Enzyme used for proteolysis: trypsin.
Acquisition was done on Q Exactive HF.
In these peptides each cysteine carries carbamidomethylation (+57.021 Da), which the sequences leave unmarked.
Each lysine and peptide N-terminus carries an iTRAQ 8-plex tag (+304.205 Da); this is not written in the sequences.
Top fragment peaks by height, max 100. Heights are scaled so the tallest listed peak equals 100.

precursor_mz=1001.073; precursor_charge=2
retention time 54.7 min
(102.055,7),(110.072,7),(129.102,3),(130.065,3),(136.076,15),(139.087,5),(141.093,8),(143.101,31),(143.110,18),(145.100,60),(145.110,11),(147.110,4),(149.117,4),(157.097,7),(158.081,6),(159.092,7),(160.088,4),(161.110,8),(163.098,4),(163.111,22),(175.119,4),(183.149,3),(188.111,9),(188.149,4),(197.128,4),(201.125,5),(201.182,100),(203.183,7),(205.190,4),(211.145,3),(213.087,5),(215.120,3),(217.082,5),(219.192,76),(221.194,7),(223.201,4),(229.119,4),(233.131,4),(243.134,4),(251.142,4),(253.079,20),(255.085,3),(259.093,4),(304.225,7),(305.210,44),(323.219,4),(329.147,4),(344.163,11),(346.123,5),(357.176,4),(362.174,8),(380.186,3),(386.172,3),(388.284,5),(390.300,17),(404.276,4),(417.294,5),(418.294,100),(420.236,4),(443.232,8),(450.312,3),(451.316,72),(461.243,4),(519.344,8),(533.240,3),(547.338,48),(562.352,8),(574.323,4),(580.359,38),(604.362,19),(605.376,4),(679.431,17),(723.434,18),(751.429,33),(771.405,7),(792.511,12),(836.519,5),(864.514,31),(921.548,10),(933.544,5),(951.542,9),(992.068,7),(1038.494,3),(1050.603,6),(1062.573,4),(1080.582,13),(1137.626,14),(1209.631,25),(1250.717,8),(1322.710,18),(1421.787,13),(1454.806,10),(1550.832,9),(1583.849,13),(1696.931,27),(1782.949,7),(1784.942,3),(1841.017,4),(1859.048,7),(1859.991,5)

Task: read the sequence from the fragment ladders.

The precursor appears at m/z 1001.073 with charge 2+; its neutral mass is 2000.131 Da.

y ladder as read from the C-terminus, with water plus a proton (19.018) as the base:
y1 451.316: +432.298 = K(+304.21)
y2 580.359: +129.043 = E
y3 679.431: +99.072 = V
y4 792.511: +113.080 = L/I
y5 921.548: +129.037 = E
y6 1050.603: +129.055 = E
y7 1137.626: +87.023 = S
y8 1250.717: +113.091 = L/I
y10 1454.806: +204.089 = a mass that would fit F + G
y11 1583.849: +129.043 = E
Taking the last y ion from MH+ leaves 417.29 = L/I with the terminal +304.21

In the b series, reading runs from the N-terminus and begins at a proton (1.007):
b1 418.294: +417.287 = L/I with the terminal +304.21
b2 547.338: +129.044 = E
b3 604.362: +57.024 = G
b4 751.429: +147.067 = F
b5 864.514: +113.085 = L/I
b6 951.542: +87.028 = S
b7 1080.582: +129.040 = E
b8 1209.631: +129.049 = E
b9 1322.710: +113.079 = L/I
b10 1421.787: +99.077 = V
b11 1550.832: +129.045 = E
From the last b ion to the whole peptide (MH+, less water): 432.30 = K(+304.21)

So the match is IEGFLSEELVEK, and its mass works out to 2000.129 Da. Note that the steps do not separate L from I.

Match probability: 99%
Peaks accounted for: 102.055 Imm-E; 201.125 internal-LS; 217.082 internal-SE; 229.119 internal-VE; 243.134 internal-EL; 259.093 internal-EE; 305.210 intact tag; 346.123 internal-SEE; 390.300 a1; 418.294 b1; 451.316 y1; 519.344 a2; 547.338 b2; 562.352 y2-H2O; 580.359 y2; 604.362 b3; 679.431 y3; 723.434 a4; 751.429 b4; 792.511 y4; 836.519 a5; 864.514 b5; 921.548 y5; 933.544 b6-H2O; 951.542 b6; 992.068 parent-H2O^2; 1050.603 y6; 1062.573 b7-H2O; 1080.582 b7; 1137.626 y7; 1209.631 b8; 1250.717 y8; 1322.710 b9; 1421.787 b10; 1454.806 y10; 1550.832 b11; 1583.849 y11